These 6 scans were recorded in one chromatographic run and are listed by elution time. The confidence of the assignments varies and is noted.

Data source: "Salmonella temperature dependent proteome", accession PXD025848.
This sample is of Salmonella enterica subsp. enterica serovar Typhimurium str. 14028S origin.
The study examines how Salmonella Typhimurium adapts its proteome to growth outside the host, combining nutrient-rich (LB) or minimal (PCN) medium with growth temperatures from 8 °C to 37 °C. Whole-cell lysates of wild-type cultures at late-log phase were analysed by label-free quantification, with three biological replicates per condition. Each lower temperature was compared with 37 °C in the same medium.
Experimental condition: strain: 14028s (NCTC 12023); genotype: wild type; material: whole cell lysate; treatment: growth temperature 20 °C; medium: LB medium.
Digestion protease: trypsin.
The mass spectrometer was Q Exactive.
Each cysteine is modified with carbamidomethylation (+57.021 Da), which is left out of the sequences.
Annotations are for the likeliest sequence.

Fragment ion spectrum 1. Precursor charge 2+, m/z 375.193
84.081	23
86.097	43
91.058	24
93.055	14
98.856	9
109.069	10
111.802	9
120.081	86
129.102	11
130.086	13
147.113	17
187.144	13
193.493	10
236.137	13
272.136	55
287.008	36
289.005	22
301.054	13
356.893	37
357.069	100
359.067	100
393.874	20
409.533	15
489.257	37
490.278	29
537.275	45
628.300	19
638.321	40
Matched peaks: -
Ranked matches: not identified
Precursor neutral mass: 748.371 Da

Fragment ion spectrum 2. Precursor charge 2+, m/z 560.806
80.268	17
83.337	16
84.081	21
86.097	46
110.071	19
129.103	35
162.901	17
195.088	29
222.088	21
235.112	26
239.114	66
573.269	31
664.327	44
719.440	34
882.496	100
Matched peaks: 84.081 = K-NH3 immonium, 86.097 = L/I immonium, 110.071 = H immonium, 129.103 = y1-H2O+, 239.114 = b2+, 719.440 = y7+, 882.496 = y8+
Ranked matches: {"THYTLSLTGK": "60%"}
Precursor neutral mass: 1119.597 Da

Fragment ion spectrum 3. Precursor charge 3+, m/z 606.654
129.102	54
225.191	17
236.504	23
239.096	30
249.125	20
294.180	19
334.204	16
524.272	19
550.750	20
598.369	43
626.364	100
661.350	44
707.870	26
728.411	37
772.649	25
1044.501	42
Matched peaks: 129.102 = y1-H2O+, 598.369 = a6+, 626.364 = b6+, 661.350 = y6+, 1044.501 = b10+
Ranked matches: {"RGELGIMGTELNSELAK": "60%"}
Precursor neutral mass: 1816.940 Da

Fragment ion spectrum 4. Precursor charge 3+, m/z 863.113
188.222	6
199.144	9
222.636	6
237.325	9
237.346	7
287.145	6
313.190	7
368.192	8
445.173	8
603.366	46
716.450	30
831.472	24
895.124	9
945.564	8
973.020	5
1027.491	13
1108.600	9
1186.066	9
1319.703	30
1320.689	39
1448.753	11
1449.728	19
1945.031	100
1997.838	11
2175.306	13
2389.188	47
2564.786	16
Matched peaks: -
Ranked matches: unassigned
Precursor neutral mass: 2586.317 Da

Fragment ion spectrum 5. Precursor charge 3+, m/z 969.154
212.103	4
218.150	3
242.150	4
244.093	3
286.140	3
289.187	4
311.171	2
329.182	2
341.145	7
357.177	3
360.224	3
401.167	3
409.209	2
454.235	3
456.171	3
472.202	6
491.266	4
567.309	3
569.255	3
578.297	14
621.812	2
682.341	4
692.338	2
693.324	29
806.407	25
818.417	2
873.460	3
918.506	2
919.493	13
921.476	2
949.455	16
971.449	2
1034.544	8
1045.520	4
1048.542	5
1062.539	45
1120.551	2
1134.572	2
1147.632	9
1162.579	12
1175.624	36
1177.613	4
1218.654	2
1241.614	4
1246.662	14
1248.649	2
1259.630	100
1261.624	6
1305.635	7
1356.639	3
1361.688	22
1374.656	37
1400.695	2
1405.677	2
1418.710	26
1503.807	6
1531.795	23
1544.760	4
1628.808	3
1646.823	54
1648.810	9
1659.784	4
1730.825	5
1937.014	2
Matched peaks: -
Ranked matches: unknown
Precursor neutral mass: 2904.440 Da

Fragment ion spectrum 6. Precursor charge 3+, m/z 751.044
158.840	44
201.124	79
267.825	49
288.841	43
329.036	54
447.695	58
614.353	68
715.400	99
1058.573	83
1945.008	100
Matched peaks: 201.124 = a2+, 614.353 = y6+, 715.400 = y7+, 1058.573 = y10+
Ranked matches: {"DLPESFYAQAATEITLADAPK": "60%"}
Precursor neutral mass: 2250.110 Da